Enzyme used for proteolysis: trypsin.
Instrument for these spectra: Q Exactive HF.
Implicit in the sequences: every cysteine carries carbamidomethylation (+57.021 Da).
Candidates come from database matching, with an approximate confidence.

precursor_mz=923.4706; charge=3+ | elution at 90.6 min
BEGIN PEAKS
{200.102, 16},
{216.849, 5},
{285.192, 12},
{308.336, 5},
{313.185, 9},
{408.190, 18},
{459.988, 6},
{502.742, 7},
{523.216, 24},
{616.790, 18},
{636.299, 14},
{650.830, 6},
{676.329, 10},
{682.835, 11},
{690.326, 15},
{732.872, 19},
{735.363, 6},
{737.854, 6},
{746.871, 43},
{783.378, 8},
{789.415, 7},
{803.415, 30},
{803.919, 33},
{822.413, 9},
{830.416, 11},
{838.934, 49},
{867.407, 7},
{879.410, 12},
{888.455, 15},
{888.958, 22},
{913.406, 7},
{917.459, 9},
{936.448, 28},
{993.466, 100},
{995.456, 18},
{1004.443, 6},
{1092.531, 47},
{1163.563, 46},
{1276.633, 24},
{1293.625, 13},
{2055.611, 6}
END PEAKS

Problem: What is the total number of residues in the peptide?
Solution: 26 residues long.

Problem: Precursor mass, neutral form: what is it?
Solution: Subtract 1.00728 from the m/z and multiply the result by 3: 2767.390 Da.

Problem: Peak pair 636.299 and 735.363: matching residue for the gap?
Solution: For a gap of 99.064, the match is valine (V), with residue mass 99.068.

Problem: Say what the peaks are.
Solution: {"b3": 200.102, "a4": 285.192, "b4": 313.185, "y3": 408.190, "b9^2": 502.742, "y4": 523.216, "b11^2": 616.790, "y5": 636.299, "b12^2": 690.326, "y6": 735.363, "b13-H2O^2": 737.854, "b13^2": 746.871, "b14^2": 803.415, "b14^2 isotope": 803.919, "y7": 822.413, "b15-NH3^2": 830.416, "b15^2": 838.934, "b8": 867.407, "y8": 879.410, "b16^2": 888.455, "b16^2 isotope": 888.958, "p-H2O^3": 917.459, "y9": 936.448, "y10": 993.466, "y11": 1092.531, "y12": 1163.563, "y13": 1276.633}

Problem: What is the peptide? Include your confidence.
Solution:
1) GAAICKEHHIDFLLAVGGGSVIDCTK (confidence 99%)

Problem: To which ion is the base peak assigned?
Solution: m/z 993.466 is assigned as y10, that is, the last 10 residues (GGGSVIDCTK), charge 1+.

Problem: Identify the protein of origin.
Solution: YugJ (BATR1942_13530, A0ABN3ZCA4), residues 80 to 105.